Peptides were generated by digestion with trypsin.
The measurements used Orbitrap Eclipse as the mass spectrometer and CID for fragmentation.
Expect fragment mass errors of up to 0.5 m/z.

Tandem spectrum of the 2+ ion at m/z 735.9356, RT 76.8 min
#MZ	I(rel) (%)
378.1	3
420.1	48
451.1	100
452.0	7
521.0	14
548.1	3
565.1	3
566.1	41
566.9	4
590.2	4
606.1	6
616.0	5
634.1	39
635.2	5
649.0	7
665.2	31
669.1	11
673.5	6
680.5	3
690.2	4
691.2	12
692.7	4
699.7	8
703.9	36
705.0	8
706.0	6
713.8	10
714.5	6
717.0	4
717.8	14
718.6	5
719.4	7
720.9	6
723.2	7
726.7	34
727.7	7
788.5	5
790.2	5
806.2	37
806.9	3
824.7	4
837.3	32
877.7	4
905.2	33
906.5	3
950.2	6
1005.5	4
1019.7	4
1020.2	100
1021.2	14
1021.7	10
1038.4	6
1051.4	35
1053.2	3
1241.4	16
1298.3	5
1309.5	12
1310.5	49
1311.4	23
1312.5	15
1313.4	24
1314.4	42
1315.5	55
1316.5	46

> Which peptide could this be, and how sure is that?
(tmtpro)-DTITAVDK(tmtpro)
Reliability: 0.98

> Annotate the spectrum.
[(420.1, "b1"), (451.1, "y1"), (452.0, "y1 M+1"), (521.0, "b2"), (548.1, "y2-H2O"), (566.1, "y2"), (606.1, "a3"), (634.1, "b3"), (635.2, "b3 M+1"), (665.2, "y3"), (726.7, "precursor-H2O 2+"), (806.2, "b5"), (837.3, "y5"), (905.2, "b6"), (1020.2, "b7"), (1021.2, "b7 M+1"), (1051.4, "y7")]

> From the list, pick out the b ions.
b1, b2, b3, b5, b6 and b7.